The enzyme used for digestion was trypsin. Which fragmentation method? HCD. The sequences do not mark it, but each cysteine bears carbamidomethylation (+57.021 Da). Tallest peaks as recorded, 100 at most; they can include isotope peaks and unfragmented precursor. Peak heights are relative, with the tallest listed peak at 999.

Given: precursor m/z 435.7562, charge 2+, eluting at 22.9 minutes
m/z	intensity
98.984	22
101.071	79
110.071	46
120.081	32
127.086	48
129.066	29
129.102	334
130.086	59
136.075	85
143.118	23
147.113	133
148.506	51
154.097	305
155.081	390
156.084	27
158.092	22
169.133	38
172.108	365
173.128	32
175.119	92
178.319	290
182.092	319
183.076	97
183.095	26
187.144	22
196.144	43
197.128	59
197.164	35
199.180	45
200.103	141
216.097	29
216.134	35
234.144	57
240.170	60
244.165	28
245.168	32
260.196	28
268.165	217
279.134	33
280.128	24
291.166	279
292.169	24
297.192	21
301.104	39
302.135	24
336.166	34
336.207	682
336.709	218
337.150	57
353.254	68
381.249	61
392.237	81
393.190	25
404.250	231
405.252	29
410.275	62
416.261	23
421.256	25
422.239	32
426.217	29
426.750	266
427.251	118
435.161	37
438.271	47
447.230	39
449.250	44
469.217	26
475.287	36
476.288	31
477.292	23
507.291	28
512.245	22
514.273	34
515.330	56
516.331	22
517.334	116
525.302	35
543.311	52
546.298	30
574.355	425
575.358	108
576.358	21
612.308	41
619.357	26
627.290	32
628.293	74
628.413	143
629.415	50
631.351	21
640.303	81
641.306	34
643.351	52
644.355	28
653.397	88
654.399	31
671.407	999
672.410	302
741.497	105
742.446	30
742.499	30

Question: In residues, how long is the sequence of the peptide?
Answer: The peptide has 9 residues.

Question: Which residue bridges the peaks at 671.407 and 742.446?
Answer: They sit 71.039 apart, and that matches alanine (A) (residue mass 71.037).

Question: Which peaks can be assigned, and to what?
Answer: 147.113 y1, 234.144 y2, 291.166 y3, 404.250 y4, 517.334 y5, 574.355 y6, 671.407 y7, 336.207 y7++, 742.446 y8, 200.103 b2, 129.102 y1-H2O, 130.086 y1-NH3, 216.134 y2-H2O, 653.397 y7-H2O, 182.092 b2-H2O, 183.076 b2-NH3, 280.128 b3-NH3, 336.166 b4-H2O, 337.150 b4-NH3, 449.250 b5-H2O, 619.357 b7-H2O, 101.071 a1, 172.108 a2, 426.750 parent-H2O++, 127.086 internal PG-CO, 155.081 internal PG, 268.165 internal PGL, 381.249 internal PGLL, 438.271 internal PGLLG, 525.302 internal PGLLGS, 156.084 internal PG M+1, 183.095 b2-H2O M+1, 292.169 y3 M+1, 336.709 y7++ M+1, 405.252 y4 M+1, 427.251 parent-H2O++ M+1, 575.358 y6 M+1, 576.358 y6 M+2, 654.399 y7-H2O M+1, 672.410 y7 M+1

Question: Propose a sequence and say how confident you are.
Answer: QAPGLLGSK
Reliability: secure